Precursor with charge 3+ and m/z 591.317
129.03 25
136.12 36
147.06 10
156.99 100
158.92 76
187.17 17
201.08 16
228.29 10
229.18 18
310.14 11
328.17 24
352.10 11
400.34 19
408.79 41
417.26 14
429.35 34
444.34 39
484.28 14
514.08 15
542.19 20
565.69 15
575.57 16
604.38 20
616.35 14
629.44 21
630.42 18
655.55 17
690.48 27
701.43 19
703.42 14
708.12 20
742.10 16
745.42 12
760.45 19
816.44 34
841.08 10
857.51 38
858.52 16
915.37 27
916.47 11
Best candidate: RVKDSDDVPMVLVGNK [99%]
Mods: none; Formula: C75H130N22O25S; Matched intensity: 31%; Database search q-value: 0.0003; Measured neutral mass: 1770.929 Da
Peak annotations: 147.06 (y_1) | 417.26 (y_4) | 629.44 (y_6) | 760.45 (y_7) | 857.51 (y_8) | 429.35 (y_8++) | 701.43 (b_6) | 816.44 (b_7) | 408.79 (b_7++) | 915.37 (b_8) | 228.29 (a_2) | 858.52 (y_8 isotope) | 916.47 (b_8 isotope)

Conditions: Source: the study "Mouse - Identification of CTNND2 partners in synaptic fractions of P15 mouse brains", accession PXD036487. The sample is from Mus musculus. Enzymatic digestion was performed using trypsin. Acquisition details: instrument Orbitrap Fusion, fragmentation HCD. Expect fragment mass errors of up to 0.5 m/z.